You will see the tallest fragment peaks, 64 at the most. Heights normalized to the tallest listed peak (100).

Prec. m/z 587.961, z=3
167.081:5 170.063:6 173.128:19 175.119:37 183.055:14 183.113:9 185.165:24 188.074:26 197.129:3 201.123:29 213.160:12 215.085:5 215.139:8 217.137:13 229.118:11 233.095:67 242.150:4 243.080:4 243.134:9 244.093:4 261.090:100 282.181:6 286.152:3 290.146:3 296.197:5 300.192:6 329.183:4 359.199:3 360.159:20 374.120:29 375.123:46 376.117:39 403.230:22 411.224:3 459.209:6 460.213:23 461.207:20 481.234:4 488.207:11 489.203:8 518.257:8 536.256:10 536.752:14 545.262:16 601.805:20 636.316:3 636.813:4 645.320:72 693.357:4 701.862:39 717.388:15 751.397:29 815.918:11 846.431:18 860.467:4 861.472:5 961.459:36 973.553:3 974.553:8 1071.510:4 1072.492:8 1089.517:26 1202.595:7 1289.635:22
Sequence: MEVISLQN(+0.98)EKADLDR
Reliability: 99%
Other contenders: -
Formula: C73H124N20O28S
Calculated mass: 1760.8615 Da
Share of listed intensity explained: 71%
Bond coverage: 13 of 14
Organism: Homo sapiens
Precursor neutral mass: 1760.861 Da
Peak identities:
167.081 5 none
170.063 6 none
173.128 19 internal-IS-CO
175.119 37 y1+
183.055 14 none
183.113 9 internal-IS-H2O
185.165 24 internal-VI-CO
188.074 26 none
197.129 3 none
201.123 29 internal-IS
213.160 12 internal-VI
215.085 5 none
215.139 8 none
217.137 13 none
229.118 11 internal-EV
233.095 67 a2+
242.150 4 internal-LQ
243.080 4 b2-H2O+
243.134 9 none
244.093 4 internal-QN(+0.98)
261.090 100 b2+
282.181 6 internal-VIS-H2O
286.152 3 none
290.146 3 y2+
296.197 5 none
300.192 6 internal-VIS
329.183 4 internal-SLQ
359.199 3 y6++
360.159 20 b3+
374.120 29 none
375.123 46 none
376.117 39 none
403.230 22 y3+
411.224 3 none
459.209 6 none
460.213 23 none
461.207 20 none
481.234 4 y8++
488.207 11 none
489.203 8 none
518.257 8 y4+
536.256 10 y9-H2O++
536.752 14 y9-NH3++
545.262 16 y9++
601.805 20 y10++
636.316 3 y11-H2O++
636.813 4 y11-NH3++
645.320 72 y11++
693.357 4 none
701.862 39 y12++
717.388 15 y6+
751.397 29 y13++
815.918 11 y14++
846.431 18 y7+
860.467 4 none
861.472 5 none
961.459 36 y8+
973.553 3 none
974.553 8 none
1071.510 4 y9-H2O+
1072.492 8 y9-NH3+
1089.517 26 y9+
1202.595 7 y10+
1289.635 22 y11+

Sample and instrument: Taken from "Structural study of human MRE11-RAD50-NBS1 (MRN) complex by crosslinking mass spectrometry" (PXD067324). The sample was prepared from Homo sapiens. Recorded for this sample: material: purified recombinant MRN complex with ATM and DNA; strain: Expi293F (expression host); treatment: BS3 crosslinking with 80 bp dsDNA, ATP and ATM; extract: in-gel trypsin digest. Protein cleavage by trypsin. Recorded on Orbitrap Exploris 480. The software merged each recognised isotope cluster into one peak at charge 1.